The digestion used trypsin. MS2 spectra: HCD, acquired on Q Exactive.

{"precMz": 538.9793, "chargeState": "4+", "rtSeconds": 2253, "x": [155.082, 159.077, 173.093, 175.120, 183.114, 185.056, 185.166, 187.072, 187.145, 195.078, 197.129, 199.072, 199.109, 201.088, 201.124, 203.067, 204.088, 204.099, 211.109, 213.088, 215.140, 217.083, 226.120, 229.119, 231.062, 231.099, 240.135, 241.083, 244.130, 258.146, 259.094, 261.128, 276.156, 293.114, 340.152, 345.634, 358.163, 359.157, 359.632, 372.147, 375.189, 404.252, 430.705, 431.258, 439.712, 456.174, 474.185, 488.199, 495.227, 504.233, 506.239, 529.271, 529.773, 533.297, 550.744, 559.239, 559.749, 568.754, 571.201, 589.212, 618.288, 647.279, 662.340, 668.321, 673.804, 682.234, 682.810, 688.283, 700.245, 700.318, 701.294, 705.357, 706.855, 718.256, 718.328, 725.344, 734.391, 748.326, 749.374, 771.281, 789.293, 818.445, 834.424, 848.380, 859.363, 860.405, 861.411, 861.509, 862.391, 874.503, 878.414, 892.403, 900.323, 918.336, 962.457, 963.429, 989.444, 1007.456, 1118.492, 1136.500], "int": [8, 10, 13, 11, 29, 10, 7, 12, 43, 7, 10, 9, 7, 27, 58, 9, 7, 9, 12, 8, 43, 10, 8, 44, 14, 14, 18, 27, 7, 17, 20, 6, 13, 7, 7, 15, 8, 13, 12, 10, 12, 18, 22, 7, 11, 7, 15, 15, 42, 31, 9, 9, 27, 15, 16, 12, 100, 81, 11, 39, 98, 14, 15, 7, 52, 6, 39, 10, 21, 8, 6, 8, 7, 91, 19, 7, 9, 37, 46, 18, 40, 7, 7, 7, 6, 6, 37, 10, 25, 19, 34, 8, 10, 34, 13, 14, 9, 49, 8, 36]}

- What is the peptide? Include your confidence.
  #1 EDKDDDAEVEEESEEKEK (0.99)

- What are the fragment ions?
  y9-H2O++	559.749
y10++	618.288
b6+	718.256
y9++	568.754
EV-CO internal	201.124
y11-H2O++	673.804
y8+	1007.456
y6+	749.374
EV internal	229.119
y8-H2O++	495.227
b7+	789.293
y11++	682.810
y9+	1136.500
b8+	918.336
y7+	878.414
y8++	504.233
AE internal	201.088
EE-H2O internal	241.083
y7-H2O++	430.705
b6-H2O+	700.245
EE internal	259.094
y12++	718.328
y3+	404.252
b7-H2O+	771.281
y2-H2O+	258.146
DKDD internal	474.185
y5+	662.340
b4+	488.199
y4+	533.297
EE-CO internal	231.099
DD internal	231.062
y2+	276.156
AE-CO internal	173.093
DKD internal	359.157
DA internal	187.072
y6++	375.189
EV-H2O internal	211.109
b6++	359.632
y7++	439.712
a2+	217.083
DA-CO internal	159.077
b8-H2O+	900.323
y8-H2O+	989.444
DD-CO internal	203.067
y9-H2O+	1118.492
EVE internal	358.163
EVE-H2O internal	340.152
b5-H2O++	293.114
DK internal	244.130
y7-H2O+	860.405

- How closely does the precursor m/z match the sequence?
  Theoretical m/z = 538.9777, thus error = +3.0 ppm.

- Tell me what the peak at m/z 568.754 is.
  m/z 568.754 is identified as y9++, representing the last 9 residues (EEESEEKEK), charge 2+.